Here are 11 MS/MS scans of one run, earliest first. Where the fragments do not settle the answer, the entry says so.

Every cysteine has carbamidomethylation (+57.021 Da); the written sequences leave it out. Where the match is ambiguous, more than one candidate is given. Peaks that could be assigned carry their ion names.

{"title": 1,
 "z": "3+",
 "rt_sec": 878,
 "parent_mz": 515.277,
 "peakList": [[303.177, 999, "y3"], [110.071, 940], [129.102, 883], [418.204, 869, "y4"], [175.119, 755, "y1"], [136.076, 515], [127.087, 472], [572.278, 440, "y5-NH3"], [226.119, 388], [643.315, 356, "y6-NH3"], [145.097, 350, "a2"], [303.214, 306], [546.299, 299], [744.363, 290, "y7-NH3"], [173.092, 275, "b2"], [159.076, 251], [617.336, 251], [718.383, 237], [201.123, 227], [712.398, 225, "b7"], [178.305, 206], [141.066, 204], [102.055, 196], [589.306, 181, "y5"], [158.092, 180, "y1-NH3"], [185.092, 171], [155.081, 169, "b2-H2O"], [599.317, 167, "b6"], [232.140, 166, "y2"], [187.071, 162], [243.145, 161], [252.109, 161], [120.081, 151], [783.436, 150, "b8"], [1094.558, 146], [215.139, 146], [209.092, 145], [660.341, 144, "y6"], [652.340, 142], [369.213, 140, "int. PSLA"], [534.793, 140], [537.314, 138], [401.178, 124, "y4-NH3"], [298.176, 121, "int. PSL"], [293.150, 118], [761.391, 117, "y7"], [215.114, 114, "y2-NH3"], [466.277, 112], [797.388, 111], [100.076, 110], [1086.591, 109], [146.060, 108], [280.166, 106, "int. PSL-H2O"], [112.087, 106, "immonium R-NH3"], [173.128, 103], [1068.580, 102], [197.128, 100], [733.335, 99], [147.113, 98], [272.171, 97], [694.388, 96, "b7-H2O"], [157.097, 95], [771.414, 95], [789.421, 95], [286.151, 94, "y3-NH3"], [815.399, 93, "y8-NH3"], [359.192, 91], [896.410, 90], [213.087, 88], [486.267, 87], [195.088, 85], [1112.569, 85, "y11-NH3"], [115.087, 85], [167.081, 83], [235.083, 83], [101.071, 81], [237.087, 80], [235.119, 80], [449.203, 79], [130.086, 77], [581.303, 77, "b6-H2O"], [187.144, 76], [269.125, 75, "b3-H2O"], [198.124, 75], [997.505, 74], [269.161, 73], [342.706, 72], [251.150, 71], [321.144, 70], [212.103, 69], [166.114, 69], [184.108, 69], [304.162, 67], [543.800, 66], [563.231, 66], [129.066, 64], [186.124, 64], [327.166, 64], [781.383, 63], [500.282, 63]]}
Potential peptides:
1. ATNKPSLATAK(+43.01)DAGR (90%)
Backbone bonds with an ion: 10 of 14; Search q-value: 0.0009; Residues whose order the peaks leave open: A1-T2, N3-S6

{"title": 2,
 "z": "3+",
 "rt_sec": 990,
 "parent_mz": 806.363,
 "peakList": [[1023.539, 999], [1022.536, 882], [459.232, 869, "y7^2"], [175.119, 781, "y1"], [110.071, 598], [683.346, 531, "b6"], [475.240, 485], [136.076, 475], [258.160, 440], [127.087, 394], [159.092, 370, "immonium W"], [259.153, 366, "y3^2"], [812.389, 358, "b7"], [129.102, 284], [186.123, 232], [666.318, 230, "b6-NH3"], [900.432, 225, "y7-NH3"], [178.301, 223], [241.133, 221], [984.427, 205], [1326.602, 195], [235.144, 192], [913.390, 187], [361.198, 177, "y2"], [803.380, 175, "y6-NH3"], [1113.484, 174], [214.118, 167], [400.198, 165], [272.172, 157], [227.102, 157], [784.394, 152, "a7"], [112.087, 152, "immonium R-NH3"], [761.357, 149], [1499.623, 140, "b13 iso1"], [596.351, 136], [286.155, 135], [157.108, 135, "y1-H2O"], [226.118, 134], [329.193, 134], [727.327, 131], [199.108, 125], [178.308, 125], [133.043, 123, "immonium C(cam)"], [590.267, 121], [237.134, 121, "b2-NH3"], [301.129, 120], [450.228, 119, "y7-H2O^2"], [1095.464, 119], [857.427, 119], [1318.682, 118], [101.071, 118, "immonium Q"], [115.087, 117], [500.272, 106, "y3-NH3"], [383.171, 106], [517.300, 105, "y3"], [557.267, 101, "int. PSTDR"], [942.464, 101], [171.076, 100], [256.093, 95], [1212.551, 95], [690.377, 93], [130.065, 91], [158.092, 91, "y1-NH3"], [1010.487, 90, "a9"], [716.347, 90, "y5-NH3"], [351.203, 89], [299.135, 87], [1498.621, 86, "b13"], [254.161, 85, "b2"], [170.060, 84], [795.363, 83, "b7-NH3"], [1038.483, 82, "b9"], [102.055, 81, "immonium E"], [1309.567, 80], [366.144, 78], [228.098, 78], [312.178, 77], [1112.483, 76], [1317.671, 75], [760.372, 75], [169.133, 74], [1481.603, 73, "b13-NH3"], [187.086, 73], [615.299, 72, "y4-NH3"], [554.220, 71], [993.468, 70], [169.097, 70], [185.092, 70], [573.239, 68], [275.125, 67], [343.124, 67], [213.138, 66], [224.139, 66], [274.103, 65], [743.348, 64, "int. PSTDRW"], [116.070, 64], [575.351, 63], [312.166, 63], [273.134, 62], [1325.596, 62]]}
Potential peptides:
1. RPQVSDEPECQGDPSTDRWR picked at isotope +2 (90%)
Backbone bonds with an ion: 8 of 19; Residues whose order the peaks leave open: R1-P2, Q3-D6, P8-E9, C10-D13, P14-D17

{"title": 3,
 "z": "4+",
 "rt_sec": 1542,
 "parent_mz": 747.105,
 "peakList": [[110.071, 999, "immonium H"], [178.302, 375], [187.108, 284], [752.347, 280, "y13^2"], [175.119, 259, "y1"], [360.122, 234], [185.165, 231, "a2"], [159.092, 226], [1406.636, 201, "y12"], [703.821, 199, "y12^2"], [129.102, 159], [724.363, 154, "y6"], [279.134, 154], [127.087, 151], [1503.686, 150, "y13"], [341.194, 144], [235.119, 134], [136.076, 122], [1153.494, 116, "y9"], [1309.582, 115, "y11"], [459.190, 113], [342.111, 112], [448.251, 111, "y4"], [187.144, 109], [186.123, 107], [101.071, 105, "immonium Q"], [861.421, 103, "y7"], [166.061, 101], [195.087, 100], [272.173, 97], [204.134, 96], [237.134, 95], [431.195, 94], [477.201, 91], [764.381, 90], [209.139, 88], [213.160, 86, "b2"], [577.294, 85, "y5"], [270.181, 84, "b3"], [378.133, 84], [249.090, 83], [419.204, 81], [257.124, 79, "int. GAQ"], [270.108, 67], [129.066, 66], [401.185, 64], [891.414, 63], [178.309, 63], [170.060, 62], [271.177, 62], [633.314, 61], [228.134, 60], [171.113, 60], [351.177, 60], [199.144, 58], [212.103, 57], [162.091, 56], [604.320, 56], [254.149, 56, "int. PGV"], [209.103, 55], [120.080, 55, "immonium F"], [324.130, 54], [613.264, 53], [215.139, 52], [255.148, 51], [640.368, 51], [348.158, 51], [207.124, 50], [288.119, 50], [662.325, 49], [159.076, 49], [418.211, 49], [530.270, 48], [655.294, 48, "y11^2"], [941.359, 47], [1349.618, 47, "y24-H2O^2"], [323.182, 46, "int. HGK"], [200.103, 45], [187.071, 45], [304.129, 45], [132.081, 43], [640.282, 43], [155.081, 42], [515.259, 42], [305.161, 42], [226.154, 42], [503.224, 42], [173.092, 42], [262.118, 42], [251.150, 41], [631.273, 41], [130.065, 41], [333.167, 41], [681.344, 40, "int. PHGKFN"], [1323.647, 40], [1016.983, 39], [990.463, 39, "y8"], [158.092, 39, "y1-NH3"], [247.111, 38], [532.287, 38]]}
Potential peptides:
1. VLGAQADPHGKFNM(+15.99)PPGVM(+31.99)EHFETATR (40%)

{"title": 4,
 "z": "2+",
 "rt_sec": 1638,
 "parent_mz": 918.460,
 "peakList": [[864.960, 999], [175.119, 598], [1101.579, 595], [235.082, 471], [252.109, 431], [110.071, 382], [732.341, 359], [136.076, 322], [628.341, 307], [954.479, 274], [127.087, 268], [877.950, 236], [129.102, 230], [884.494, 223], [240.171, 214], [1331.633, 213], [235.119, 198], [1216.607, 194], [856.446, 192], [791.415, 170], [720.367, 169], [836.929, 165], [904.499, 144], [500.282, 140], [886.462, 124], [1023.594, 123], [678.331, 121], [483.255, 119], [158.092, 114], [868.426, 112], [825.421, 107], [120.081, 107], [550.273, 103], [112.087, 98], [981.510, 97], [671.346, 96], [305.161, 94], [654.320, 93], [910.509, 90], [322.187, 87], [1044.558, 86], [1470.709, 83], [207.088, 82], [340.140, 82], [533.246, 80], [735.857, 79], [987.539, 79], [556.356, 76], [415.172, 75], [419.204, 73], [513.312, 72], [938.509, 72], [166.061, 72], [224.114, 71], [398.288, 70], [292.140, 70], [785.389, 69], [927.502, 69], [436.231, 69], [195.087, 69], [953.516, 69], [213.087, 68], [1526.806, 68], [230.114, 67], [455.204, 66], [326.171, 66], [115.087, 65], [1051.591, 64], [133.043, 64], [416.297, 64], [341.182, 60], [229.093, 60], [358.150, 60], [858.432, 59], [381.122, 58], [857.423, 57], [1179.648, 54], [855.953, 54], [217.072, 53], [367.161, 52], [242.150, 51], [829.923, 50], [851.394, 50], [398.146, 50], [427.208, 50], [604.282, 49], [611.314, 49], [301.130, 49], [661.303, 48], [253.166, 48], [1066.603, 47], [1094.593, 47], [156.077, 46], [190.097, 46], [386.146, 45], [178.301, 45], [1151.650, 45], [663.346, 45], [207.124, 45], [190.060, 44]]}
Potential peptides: unidentified

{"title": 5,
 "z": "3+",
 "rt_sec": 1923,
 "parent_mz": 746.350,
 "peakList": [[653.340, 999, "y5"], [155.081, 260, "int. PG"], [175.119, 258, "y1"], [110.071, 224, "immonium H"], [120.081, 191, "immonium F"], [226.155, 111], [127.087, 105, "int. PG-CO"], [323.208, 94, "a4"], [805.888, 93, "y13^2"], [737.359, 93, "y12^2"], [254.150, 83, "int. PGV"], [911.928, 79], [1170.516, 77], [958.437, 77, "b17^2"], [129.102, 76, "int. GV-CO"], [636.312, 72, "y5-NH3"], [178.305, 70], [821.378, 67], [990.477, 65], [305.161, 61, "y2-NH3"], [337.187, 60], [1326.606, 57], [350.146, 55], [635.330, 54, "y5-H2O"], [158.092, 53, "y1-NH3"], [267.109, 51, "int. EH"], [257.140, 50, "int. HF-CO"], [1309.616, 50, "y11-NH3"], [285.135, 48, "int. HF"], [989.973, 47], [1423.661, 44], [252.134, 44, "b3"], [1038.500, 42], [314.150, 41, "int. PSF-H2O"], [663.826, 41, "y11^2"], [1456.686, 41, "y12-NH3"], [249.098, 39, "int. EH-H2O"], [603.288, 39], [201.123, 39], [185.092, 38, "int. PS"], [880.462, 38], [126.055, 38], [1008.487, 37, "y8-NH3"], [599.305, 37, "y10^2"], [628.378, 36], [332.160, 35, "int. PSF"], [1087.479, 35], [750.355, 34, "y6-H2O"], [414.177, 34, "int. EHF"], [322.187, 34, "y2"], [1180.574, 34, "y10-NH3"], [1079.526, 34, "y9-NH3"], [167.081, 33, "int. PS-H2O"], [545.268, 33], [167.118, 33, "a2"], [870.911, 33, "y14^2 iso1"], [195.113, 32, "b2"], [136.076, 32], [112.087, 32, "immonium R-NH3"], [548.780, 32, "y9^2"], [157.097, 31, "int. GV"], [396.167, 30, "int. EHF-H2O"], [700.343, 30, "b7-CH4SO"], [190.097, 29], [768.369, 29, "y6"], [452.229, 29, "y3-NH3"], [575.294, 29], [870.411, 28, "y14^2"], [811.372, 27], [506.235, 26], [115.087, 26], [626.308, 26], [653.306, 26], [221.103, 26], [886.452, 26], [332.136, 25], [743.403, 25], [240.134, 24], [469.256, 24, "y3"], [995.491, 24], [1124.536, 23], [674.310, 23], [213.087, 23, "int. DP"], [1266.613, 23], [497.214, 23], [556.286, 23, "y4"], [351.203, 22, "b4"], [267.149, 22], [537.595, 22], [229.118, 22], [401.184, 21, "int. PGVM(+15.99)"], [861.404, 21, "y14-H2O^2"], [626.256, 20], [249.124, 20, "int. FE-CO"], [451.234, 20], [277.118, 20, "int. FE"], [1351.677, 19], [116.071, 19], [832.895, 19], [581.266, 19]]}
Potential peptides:
1. PPGVM(+15.99)EHFETATRDPSFFR (99%)
Backbone bonds with an ion: 15 of 18; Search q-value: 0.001; Termini: one end was not made by the enzyme; Residues whose order the peaks leave open: A11-R13

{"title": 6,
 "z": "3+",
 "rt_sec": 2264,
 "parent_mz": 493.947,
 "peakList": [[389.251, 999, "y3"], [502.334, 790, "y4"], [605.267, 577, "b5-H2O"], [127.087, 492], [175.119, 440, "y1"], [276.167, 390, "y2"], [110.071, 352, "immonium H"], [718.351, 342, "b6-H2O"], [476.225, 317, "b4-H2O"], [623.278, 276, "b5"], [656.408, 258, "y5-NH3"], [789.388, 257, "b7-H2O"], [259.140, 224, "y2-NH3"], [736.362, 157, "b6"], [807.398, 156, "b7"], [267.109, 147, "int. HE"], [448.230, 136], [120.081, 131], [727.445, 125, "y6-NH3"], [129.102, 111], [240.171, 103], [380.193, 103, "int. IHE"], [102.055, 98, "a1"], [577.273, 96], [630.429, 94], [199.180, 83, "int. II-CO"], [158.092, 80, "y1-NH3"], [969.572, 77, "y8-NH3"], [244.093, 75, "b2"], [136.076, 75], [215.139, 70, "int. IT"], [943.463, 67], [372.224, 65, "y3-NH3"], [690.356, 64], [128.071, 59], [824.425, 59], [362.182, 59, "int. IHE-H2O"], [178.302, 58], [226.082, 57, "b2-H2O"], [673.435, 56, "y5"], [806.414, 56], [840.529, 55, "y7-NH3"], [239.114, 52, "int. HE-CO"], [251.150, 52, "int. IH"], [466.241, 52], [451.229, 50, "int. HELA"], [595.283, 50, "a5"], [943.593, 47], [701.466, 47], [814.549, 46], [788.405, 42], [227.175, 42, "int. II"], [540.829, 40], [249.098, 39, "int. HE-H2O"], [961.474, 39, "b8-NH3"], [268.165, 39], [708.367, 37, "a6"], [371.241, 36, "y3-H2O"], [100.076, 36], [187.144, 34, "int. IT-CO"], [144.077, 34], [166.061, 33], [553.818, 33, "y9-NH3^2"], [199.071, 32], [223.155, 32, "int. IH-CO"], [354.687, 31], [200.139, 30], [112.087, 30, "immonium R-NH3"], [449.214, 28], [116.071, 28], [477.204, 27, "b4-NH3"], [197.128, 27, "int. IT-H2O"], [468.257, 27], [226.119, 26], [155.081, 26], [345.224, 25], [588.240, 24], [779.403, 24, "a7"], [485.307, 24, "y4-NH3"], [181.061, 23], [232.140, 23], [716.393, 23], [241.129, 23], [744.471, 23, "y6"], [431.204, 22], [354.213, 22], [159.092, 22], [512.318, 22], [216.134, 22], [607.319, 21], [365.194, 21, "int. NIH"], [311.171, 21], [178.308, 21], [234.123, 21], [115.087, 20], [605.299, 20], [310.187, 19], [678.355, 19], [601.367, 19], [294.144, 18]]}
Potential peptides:
1. ENIHELAK(+43.01)IITR (90%)
Backbone bonds with an ion: 8 of 11; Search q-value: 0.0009; Residues whose order the peaks leave open: E1-N2, I3-E5

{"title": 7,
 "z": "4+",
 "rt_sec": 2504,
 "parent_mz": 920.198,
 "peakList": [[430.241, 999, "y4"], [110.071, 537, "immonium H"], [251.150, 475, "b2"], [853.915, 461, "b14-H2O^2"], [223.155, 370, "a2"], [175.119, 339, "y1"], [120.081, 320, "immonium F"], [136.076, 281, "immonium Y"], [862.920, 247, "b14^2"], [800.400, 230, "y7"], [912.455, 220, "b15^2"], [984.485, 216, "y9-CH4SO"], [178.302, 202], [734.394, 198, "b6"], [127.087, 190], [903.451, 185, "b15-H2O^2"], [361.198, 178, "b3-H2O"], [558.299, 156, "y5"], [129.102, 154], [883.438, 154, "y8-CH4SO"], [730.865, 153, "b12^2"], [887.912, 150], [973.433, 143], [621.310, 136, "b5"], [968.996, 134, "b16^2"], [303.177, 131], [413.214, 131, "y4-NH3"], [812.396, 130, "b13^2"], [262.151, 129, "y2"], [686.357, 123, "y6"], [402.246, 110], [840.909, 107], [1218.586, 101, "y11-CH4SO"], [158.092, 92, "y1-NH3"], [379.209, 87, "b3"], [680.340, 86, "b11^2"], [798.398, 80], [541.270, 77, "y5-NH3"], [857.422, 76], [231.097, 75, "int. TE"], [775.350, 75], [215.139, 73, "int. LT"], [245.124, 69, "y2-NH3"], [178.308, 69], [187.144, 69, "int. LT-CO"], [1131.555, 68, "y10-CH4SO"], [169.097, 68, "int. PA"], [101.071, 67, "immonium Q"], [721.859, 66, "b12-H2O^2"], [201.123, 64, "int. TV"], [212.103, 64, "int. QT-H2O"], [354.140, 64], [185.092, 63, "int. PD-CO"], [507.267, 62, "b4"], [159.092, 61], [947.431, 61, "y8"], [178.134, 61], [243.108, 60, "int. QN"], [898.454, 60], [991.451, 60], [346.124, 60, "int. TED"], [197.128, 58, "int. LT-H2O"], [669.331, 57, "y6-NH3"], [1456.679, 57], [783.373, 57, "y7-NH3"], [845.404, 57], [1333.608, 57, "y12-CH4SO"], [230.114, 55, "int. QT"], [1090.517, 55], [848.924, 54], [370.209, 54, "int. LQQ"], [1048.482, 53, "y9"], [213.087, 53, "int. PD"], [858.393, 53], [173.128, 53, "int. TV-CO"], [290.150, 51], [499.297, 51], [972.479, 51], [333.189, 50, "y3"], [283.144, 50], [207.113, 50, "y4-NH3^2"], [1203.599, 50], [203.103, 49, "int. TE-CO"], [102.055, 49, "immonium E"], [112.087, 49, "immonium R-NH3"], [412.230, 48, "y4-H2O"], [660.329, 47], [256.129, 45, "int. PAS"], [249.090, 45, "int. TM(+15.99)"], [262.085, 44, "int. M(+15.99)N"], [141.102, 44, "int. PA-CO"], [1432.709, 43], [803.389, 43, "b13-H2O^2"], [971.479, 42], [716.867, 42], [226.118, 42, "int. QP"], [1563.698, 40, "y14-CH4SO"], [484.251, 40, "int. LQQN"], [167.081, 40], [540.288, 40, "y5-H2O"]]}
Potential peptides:
1. HLQQNIPDREQTYTVLLTEDSFTM(+15.99)NQQPASR picked at isotope +1 (99%)
Backbone bonds with an ion: 20 of 30; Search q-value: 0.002; Residues whose order the peaks leave open: H1-L2, P7-Q11, L17-F22

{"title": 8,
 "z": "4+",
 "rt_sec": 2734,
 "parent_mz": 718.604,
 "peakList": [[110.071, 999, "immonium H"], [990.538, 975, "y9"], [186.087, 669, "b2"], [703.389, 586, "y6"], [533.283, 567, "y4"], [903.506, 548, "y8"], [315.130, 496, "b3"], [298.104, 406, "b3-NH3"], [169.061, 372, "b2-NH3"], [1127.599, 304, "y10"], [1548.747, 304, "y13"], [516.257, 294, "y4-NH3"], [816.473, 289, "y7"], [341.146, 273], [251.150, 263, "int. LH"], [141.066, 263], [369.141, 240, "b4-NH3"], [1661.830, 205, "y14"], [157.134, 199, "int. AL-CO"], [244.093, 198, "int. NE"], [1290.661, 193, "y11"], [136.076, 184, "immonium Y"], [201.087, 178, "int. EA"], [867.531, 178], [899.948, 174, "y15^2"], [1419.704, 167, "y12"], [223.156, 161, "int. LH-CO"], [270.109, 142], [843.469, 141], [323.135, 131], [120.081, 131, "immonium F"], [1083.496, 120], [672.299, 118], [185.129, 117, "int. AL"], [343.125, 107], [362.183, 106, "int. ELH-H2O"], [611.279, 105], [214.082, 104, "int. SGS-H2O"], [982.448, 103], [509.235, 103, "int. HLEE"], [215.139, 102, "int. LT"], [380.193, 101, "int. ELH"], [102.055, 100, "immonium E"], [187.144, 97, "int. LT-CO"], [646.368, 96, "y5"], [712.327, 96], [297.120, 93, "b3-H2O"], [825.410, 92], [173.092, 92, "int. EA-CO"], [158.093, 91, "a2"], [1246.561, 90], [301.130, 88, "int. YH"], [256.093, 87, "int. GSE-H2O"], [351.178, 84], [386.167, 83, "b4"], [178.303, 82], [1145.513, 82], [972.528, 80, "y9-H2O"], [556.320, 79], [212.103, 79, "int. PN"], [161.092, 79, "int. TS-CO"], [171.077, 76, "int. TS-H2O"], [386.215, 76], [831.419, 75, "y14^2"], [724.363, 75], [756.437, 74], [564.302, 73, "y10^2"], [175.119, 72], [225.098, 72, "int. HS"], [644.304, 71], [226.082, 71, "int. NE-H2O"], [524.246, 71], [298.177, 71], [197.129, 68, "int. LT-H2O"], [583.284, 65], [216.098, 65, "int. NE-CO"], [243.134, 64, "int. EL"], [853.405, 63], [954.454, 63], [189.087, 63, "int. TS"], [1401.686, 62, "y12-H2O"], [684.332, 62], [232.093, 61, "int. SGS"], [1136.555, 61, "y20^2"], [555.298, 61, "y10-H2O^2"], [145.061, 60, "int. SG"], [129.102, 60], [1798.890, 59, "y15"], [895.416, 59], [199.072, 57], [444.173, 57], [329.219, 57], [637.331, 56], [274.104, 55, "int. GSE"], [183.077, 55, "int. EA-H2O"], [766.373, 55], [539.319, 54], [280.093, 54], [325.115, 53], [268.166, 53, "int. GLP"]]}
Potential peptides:
1. ANEALTSGSELHLEEYHSSLGLPNRF (99%)
Backbone bonds with an ion: 16 of 25; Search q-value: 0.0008; Termini: one end was not made by the enzyme; Residues whose order the peaks leave open: A1-N2, L5-T6, S7-L11, P23-F26

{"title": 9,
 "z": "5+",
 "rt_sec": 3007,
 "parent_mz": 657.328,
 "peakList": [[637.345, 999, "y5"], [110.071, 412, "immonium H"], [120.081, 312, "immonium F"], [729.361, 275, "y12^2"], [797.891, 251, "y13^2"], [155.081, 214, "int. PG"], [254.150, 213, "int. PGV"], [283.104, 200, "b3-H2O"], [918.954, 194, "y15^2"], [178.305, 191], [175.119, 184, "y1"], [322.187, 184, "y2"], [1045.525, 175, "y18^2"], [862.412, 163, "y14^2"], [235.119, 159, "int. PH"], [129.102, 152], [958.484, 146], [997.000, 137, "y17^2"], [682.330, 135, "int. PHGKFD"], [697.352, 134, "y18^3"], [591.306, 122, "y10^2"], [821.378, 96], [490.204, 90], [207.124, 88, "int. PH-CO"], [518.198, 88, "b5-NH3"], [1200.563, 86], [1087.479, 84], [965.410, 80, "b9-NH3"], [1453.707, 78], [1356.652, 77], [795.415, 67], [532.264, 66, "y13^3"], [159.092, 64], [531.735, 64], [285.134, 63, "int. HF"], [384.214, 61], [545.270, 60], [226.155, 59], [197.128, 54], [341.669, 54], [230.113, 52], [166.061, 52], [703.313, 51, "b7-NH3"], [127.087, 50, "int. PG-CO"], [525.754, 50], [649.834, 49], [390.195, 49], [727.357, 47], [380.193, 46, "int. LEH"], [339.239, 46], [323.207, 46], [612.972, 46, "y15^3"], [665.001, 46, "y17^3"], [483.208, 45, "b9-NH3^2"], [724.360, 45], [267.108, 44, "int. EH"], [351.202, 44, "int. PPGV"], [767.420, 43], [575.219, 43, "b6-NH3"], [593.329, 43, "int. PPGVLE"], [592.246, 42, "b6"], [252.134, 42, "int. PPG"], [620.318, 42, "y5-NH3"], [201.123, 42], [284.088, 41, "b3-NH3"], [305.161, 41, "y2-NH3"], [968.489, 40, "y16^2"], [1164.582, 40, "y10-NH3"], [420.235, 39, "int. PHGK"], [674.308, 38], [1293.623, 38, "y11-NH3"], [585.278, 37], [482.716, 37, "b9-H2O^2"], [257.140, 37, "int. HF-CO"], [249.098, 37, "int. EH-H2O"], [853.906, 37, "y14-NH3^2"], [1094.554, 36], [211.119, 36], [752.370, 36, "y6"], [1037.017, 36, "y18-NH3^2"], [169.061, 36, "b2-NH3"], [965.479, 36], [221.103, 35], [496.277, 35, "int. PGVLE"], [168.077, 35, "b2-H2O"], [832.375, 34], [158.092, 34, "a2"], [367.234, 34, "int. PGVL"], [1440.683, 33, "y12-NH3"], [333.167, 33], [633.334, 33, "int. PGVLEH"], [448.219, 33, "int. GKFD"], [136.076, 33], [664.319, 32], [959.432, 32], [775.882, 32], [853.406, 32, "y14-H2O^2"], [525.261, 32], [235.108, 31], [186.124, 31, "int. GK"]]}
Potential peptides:
1. QGDPHGKFDLPPGVLEHFETATRDPAFFR picked at isotope +1 (90%)
Backbone bonds with an ion: 13 of 28; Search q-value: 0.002; Residues whose order the peaks leave open: Q1-G6, K7-P11, F18-E19, T20-R23, P25-F27

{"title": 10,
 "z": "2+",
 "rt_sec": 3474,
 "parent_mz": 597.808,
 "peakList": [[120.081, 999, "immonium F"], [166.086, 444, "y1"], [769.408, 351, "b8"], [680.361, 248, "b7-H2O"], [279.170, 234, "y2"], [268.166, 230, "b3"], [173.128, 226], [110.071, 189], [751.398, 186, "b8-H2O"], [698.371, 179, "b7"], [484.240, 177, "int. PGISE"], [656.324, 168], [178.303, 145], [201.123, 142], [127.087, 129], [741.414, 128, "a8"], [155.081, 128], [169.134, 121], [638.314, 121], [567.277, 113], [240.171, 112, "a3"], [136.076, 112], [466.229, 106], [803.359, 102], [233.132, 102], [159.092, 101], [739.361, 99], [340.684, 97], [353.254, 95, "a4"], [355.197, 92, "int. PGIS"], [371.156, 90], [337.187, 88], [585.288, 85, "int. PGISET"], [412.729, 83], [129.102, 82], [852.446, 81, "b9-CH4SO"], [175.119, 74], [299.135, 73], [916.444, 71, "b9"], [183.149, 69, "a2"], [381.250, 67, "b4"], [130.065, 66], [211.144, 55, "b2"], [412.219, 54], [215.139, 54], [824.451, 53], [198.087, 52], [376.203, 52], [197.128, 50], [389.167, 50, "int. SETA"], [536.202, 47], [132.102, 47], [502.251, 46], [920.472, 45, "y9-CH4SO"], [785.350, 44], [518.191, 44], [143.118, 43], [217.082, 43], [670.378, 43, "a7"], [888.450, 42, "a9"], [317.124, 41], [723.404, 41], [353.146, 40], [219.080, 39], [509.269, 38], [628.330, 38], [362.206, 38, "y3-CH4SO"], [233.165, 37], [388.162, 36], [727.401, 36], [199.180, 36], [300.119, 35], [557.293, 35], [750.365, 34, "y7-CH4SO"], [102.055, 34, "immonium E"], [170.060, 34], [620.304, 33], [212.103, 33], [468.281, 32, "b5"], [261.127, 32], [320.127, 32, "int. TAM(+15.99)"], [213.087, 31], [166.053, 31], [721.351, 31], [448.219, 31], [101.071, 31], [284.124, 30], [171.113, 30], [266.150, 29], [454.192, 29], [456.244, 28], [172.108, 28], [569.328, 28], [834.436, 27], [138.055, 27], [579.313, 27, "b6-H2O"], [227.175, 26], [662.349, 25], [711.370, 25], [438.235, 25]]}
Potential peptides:
1. LPGISETAM(+15.99)IF (99%)
Backbone bonds with an ion: 8 of 10; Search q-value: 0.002; Termini: one end was not made by the enzyme; Residues whose order the peaks leave open: L1-P2, E6-T7

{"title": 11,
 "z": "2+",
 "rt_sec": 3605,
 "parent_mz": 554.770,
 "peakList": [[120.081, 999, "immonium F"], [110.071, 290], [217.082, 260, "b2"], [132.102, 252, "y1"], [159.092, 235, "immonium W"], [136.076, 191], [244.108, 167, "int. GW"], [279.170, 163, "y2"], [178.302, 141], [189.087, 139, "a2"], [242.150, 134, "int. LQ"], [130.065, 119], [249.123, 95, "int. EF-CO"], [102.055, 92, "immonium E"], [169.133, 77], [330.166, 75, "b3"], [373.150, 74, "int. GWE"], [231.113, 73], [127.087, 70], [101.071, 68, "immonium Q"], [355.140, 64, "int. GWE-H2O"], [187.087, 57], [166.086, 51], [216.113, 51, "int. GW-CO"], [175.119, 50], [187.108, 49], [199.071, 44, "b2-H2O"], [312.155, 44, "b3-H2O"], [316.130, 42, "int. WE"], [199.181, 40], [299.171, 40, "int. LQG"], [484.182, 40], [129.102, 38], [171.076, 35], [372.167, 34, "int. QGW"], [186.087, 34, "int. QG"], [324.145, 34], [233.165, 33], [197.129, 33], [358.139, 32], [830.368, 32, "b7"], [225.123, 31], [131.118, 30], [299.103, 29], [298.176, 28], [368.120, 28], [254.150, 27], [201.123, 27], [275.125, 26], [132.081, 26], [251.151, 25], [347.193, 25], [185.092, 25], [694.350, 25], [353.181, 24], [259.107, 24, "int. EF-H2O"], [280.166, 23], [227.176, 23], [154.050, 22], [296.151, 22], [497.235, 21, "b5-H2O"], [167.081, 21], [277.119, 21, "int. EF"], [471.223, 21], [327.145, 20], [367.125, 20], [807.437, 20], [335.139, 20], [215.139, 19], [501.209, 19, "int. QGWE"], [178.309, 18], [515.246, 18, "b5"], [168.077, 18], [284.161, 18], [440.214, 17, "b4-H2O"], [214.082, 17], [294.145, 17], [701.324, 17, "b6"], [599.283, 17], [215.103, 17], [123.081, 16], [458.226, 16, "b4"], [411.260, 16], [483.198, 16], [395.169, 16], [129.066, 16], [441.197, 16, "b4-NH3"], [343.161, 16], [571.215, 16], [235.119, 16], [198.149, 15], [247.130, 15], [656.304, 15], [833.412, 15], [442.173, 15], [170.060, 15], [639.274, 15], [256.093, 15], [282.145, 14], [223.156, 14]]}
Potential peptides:
1. SELQGWEFL (99%)
Backbone bonds with an ion: 7 of 8; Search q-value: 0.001; Termini: one end was not made by the enzyme; Residues whose order the peaks leave open: S1-E2

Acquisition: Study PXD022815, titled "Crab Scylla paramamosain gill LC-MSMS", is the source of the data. Origin (species): Scylla paramamosain. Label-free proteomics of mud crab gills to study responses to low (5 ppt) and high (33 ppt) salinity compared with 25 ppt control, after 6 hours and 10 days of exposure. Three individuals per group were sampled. The proteins had been digested by trypsin. The mass spectrometer used was Orbitrap Fusion Lumos, with HCD as the fragmentation method.